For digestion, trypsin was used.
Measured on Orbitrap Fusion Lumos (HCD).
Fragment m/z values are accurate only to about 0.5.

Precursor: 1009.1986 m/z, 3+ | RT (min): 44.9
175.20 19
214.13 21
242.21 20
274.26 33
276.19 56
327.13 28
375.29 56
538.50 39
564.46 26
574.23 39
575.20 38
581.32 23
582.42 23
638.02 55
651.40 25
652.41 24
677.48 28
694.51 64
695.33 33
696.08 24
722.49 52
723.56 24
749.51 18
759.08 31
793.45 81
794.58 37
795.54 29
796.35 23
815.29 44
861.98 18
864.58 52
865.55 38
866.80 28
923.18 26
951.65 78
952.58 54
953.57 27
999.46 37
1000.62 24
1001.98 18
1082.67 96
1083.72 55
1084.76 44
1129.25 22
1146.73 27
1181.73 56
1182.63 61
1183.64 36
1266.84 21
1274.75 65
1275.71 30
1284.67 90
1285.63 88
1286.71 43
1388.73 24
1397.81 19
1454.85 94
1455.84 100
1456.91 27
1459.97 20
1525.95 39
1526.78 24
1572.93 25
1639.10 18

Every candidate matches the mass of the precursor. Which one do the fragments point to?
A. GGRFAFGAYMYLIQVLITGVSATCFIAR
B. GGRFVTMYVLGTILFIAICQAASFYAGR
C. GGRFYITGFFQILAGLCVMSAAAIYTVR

C - GGRFYITGFFQILAGLCVMSAAAIYTVR. Matched b and y ions: 3 for A, 9 for B and 27 for C.

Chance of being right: 99%
Identified fragments: 175.20 -> y1; 274.26 -> y2; 375.29 -> y3; 538.50 -> y4; 581.32 -> b5; 638.02 -> b11^2; 651.40 -> y5; 677.48 -> b6-NH3; 694.51 -> b6 or b12^2; 722.49 -> y6; 723.56 -> y6 13C; 793.45 -> y7; 794.58 -> y7 13C; 815.29 -> b15^2; 864.58 -> y8; 923.18 -> b17^2; 951.65 -> y9; 952.58 -> y9 13C; 999.46 -> b9; 1000.62 -> b9 13C; 1082.67 -> y10; 1083.72 -> y10 13C; 1146.73 -> b10; 1181.73 -> y11; 1274.75 -> b11; 1275.71 -> b11 13C; 1284.67 -> y12; 1285.63 -> y12 13C; 1397.81 -> y13; 1454.85 -> y14; 1525.95 -> y15; 1526.78 -> y15 13C; 1639.10 -> y16